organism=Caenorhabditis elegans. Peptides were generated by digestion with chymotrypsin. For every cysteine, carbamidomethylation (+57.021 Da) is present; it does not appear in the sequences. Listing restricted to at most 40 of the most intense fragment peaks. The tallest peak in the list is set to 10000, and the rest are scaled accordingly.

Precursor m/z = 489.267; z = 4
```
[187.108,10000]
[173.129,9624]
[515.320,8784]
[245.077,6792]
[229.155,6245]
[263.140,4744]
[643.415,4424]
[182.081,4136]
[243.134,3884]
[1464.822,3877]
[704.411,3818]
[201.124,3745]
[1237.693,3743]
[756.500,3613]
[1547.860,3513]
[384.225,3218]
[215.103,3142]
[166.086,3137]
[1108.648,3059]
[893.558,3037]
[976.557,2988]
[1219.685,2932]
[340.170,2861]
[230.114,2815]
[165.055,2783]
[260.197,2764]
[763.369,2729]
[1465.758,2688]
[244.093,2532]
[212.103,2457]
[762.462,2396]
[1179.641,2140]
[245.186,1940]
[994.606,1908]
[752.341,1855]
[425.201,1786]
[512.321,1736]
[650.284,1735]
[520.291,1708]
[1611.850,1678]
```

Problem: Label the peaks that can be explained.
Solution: 260.20 [y(2)], 515.32 [y(5)], 643.42 [y(6)], 756.50 [y(7)], 893.56 [y(8)], 994.61 [y(9)], 1108.65 [y(10)], 1237.69 [y(11)], 1464.82 [y(14)], 1611.85 [y(15)], 230.11 [b(3)], 201.12 [y(4)-NH3 2+], 1219.69 [y(11)-H2O], 1547.86 [y(15)-CH4SO], 212.10 [b(3)-H2O], 384.23 [int. KPGT]

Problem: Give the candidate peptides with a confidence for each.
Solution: AASIM[+15.9949]GGLENTHIKPGTKL (confident)

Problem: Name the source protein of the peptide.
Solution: rRNA 2'-O-methyltransferase fibrillarin (fib-1, Q22053), residues 176 to 194.

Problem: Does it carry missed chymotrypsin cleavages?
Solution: n = 1; after L8.